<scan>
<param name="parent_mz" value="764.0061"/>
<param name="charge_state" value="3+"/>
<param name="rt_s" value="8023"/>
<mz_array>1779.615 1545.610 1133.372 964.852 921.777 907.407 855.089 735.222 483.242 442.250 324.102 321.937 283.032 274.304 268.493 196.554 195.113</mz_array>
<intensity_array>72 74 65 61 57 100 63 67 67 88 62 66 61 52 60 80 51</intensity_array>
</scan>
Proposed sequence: YC(+57.02)AYNIGDQNAINDLMQMR
ID confidence: uncertain, 60%
Measured neutral mass: 2288.996 Da
Peak assignments: [(907.407, "y7+"), (324.102, "b2+")]

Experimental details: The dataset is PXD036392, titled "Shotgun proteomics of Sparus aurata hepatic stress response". Sample: Sparus aurata. The sample: material: liver; trial: net handling; time: 45 days. Protease: trypsin. Analysis was carried out on Q Exactive.